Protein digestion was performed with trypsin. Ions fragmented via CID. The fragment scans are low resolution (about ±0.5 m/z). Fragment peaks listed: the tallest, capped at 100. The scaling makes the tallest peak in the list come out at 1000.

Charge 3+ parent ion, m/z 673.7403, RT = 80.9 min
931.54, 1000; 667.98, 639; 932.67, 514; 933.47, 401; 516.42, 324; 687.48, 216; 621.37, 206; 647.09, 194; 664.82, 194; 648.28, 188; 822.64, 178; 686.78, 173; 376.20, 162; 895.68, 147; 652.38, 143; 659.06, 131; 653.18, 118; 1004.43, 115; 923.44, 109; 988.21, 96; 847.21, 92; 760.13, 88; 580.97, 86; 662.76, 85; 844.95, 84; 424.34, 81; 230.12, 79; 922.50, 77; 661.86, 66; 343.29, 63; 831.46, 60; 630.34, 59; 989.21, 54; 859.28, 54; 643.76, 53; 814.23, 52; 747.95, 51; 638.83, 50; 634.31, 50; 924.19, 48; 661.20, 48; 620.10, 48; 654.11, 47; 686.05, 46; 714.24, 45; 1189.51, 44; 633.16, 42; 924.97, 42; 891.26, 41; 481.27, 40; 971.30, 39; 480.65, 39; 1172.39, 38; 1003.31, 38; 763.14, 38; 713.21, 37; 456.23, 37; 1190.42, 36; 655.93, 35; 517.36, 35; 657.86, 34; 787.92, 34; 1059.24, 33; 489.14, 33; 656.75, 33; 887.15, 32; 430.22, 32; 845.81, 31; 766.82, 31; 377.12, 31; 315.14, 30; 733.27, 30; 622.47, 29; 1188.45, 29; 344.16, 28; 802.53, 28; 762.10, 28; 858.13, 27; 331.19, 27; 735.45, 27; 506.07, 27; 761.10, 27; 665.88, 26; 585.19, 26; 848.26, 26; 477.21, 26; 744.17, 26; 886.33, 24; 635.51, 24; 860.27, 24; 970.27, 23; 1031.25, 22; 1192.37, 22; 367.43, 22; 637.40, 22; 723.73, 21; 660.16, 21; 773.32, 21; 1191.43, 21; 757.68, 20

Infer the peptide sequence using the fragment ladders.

The precursor at m/z 673.7403 with charge 3+ has a neutral mass of 2018.199 Da.

y fragments, read from the C-terminus, starting with one water and one proton (19.018):
y1 376.20: +357.18 = K(+229.16)
y2 733.27: +357.07 = K(+229.16)
y3 847.21: +113.94 = N
What remains between the final y ion and the whole peptide (MH+)? 1172.00 = a gap (residues unknown)

b series read N-terminus first; origin at a proton (1.007):
b? 647.09: +646.08 = a gap (residues unknown)
b? 760.13: +113.04 = L/I
b? 859.28: +99.15 = V
b? 988.21: +128.93 = E
b? 1059.24: +71.03 = A
b? 1172.39: +113.15 = L/I
Interval from the last b ion to the full peptide (MH+ less H2O): 828.81 = a gap (residues unknown)

These singly charged ions give only part of the sequence: [646.08]LVEALNK[+229.1629]K[+229.1629]. Any L could be I.

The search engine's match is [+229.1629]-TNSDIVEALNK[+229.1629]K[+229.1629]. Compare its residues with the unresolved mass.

The gap of 646.08 is [+229.1629]-TNSD, calculated 646.313.
Whole peptide: calculated 2018.198 Da, measured 2018.199.

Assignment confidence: 99%
Annotated peaks: 376.20 [y1] | 377.12 [y1 M+1] | 424.34 [y3++] | 516.42 [y5++] | 580.97 [y6++] | 621.37 [y7-H2O++] | 647.09 [b4] | 686.78 [y8++] | 733.27 [y2] | 760.13 [b5] | 761.10 [b5 M+1] | 822.64 [b11++] | 844.95 [y11++] | 847.21 [y3] | 848.26 [y3 M+1] | 859.28 [b6] | 860.27 [b6 M+1] | 988.21 [b7] | 989.21 [b7 M+1] | 1059.24 [b8] | 1172.39 [b9]